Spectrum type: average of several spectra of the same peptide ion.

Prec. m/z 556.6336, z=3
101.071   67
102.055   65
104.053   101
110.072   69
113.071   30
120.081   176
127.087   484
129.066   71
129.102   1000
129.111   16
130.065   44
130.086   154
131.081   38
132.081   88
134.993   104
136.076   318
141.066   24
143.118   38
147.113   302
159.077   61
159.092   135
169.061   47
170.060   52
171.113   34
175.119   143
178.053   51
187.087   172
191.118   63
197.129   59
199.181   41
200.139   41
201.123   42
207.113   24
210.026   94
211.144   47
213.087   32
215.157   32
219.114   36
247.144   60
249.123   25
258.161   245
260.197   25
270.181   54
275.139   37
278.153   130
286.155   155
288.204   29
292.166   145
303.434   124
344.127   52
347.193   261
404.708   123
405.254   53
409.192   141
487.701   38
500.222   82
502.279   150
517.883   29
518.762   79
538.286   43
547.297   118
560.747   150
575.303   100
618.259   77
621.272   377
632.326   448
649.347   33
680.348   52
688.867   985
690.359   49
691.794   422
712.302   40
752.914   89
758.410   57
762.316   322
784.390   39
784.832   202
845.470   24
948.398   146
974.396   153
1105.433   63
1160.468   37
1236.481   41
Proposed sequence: YKINLLDDNRFTR
P(correct): 0.99
Competing matches: none close
Molecular formula: C74H118N22O22
Calculated mass: 1666.8791 Da
Residues the ladder does not order: L6-D7, N9-T12
Annotation:
imm. F 120.081
imm. R 129.111
imm. Y 136.076
y1 175.119
y2-H2O 258.161
b2-NH3 275.139
b2 292.166
y5²⁺ 347.193
y6²⁺ 404.708
b3 405.254
y12³⁺ 502.279
y8²⁺ 518.762
y9²⁺ 575.303
y10²⁺ 632.326
y11-NH3²⁺ 680.348
y11²⁺ 688.867
y12²⁺ 752.914

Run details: The sample was taken from Escherichia coli. Method used for fragmentation: HCD.